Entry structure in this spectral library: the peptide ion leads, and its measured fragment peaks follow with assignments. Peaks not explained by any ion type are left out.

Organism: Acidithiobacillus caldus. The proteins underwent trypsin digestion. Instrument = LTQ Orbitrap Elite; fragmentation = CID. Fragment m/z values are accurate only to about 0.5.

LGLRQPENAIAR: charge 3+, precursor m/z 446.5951
171.1 / 41 b2
246.2 / 121 y2
359.2 / 260 y3
360.3 / 47 y3 iso1
385.8 / 198 y7^2
397.8 / 619 b7^2
430.3 / 206 y4
455.2 / 101 b8^2
490.4 / 229 b9^2
527.9 / 232 y9^2
544.3 / 535 y5
545.4 / 95 y5 iso1
547.1 / 115 b10^2
584.4 / 539 y10^2
613.0 / 999 y11^2
794.5 / 42 b7
ID confidence: almost certain, 99%

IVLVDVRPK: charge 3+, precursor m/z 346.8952
147.0 / 32 y1
185.1 / 168 a2
213.1 / 144 b2 or b4^2
250.1 / 386 y4^2
326.2 / 29 b3
413.8 / 999 y7^2
463.3 / 145 y8^2
540.5 / 114 b5
ID confidence: almost certain, 98%

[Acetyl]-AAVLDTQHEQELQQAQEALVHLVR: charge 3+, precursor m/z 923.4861
387.3 / 125 y3
524.3 / 999 y4
568.4 / 168 b10^2 or y10^2
623.6 / 569 y5
624.4 / 108 y5 iso1
632.8 / 328 b11^2 or y11^2
736.5 / 359 y6
737.6 / 91 y6 iso1
807.5 / 523 y7
808.6 / 249 y7 iso1
817.7 / 459 y14^2 or b14^2
829.5 / 411 y21^3
853.3 / 616 b15^2
881.5 / 103 y15^2
936.6 / 513 y8
937.7 / 284 y8 iso1
1007.5 / 174 b9
1008.5 / 123 b9 iso1
1014.9 / 631 y17^2
1017.2 / 99 b18^2
1064.7 / 446 y9
1065.7 / 330 y9 iso1
1078.9 / 91 y18^2
1129.4 / 489 y19^2
1135.7 / 638 y10
1136.7 / 378 y10 iso1
1187.0 / 774 y20^2
1192.0 / 245 b21^2
1243.3 / 485 y21^2
1248.1 / 160 b22^2
1263.7 / 201 y11
1264.6 / 543 b11
1265.6 / 330 b11 iso1
1377.7 / 491 b12
1378.7 / 310 b12 iso1
1505.8 / 230 b13
1506.7 / 147 b13 iso1
ID confidence: almost certain, 99%